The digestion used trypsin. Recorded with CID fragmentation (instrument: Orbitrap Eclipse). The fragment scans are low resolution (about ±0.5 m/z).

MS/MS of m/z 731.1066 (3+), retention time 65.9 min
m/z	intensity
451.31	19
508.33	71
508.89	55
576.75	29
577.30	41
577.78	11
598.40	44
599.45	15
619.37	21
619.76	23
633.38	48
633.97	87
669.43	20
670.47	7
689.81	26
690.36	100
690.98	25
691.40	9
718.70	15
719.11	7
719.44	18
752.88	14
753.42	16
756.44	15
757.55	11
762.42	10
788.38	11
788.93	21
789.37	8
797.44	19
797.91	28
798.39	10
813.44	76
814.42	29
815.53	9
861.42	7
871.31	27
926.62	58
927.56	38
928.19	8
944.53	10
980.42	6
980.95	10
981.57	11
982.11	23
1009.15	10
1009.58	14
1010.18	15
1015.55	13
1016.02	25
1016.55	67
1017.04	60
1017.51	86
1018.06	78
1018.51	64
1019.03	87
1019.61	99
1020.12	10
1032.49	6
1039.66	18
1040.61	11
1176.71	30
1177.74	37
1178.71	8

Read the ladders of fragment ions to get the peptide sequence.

With m/z 731.1066 and charge 3+, the precursor has a neutral mass of 2190.298 Da.

The y-ion series, read from the C-terminus, with a start of 19.018 (water plus a proton):
y1 451.31: +432.29 = K(+304.21)
y2 598.40: +147.09 = F
y3 669.43: +71.03 = A
y4 756.44: +87.01 = S
y5 813.44: +57.00 = G
y6 926.62: +113.18 = L/I
y7 1039.66: +113.04 = L/I
y8 1176.71: +137.05 = H
Interval from the last y ion to the full peptide (MH+): 1014.60 = an open gap

From these steps alone: <1014.60>HLLGSAFK(tmtpro). L is written for L/I.

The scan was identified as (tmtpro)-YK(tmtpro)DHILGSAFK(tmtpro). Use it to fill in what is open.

Gap 1014.60 -> (tmtpro)-YK(tmtpro)D (1014.600)
The peptide's calculated mass is 2190.298 Da.

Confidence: firm
Peaks accounted for:
451.31,y1
508.33,b3^2+ or b8^3+
576.75,b4^2+
598.40,y2
599.45,y2 isotope
633.38,b5^2+
669.43,y3
670.47,y3 isotope
690.36,b6^2+
718.70,b7^2+
756.44,y4
762.42,b8^2+
797.91,b9^2+
813.44,y5
814.42,y5 isotope
871.31,b10^2+
926.62,y6
927.56,y6 isotope
1015.55,b3
1039.66,y7
1040.61,y7 isotope
1176.71,y8